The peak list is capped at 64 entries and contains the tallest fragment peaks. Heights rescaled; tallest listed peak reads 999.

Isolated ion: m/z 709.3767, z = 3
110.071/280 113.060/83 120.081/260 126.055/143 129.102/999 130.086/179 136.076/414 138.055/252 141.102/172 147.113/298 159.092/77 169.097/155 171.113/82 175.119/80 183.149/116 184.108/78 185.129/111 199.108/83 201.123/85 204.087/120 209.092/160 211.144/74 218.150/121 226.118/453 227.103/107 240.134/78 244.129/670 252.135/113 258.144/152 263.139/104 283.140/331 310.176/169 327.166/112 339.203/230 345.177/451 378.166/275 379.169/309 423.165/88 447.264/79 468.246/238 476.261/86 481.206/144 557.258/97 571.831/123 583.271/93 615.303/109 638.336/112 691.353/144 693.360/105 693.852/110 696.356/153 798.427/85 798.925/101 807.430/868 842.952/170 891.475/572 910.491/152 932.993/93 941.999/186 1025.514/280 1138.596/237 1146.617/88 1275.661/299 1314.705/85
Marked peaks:
immonium H 110.071
y1-H2O 129.102
y1-NH3 130.086
immonium Y 136.076
PA-CO internal 141.102
y1 147.113
PA internal 169.097
TP-CO internal 171.113
PL-CO internal 183.149
TP internal 199.108
PL internal 211.144
b2-H2O 226.118
b2-NH3 227.103
b2 244.129
y2 310.176
b3-H2O 327.166
PLQ internal 339.203
b3 345.177
y4 468.246
PLQH internal 476.261
y5 583.271
y11++ 638.336
y12-H2O++ 693.360
y12-NH3++ 693.852
y6 696.356
y14-H2O++ 798.427
y14-H2O++ isotope 798.925
y14++ 807.430
y15++ 842.952
y16++ 891.475
y8 910.491
y17-H2O++ 932.993
y17++ 941.999
y9 1025.514
y10 1138.596
y11 1275.661
Possible identities:
1. DKTPAPLQHLDTLLDGTYK (very high)
Modifications: none
Monoisotopic mass: 2125.1055 Da
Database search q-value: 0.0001
Protein match: Bardet-Biedl syndrome 9 (BBS9, A0AAA9S9K9)
Residues: 686-704
Taxon: Bos taurus
Observed mass: 2125.108 Da

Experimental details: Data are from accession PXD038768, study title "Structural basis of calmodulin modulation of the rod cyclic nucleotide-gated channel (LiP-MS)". The origin of the sample is Bos taurus. Peptides were generated by digestion with trypsin. Instrument used: Orbitrap Exploris 480. Fragmentation used: HCD.